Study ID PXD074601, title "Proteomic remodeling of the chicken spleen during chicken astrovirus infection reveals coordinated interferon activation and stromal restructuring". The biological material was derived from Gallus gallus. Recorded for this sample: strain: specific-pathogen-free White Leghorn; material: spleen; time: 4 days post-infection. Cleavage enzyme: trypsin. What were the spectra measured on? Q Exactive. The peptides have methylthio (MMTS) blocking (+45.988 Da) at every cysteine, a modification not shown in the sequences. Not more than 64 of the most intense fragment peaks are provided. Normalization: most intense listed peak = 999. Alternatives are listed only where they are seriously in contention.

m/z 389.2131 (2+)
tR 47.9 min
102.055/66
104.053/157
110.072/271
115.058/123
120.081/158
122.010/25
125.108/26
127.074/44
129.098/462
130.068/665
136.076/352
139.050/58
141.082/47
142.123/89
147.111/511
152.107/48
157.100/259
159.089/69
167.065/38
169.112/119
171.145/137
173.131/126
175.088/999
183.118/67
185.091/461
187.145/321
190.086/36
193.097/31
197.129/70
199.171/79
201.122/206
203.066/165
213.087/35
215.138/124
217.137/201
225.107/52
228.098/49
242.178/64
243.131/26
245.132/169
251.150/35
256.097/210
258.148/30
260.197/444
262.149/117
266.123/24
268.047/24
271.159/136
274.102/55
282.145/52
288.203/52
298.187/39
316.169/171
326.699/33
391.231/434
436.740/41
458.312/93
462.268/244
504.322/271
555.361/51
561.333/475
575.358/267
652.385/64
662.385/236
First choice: DSAIMLK
ID confidence: 99%
Other possibilities: none
Modifications: none; Bond coverage: 6 of 6; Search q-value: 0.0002; Precursor neutral mass: 776.412 Da
Peak assignments: 147.111 = y1 | 260.197 = y2 | 391.231 = y3 | 504.322 = y4 | 575.358 = y5 | 662.385 = y6 | 256.097 = b3-H2O | 316.169 = internal-AIM | 203.066 = b2 | 104.053 = immonium M | 274.102 = b3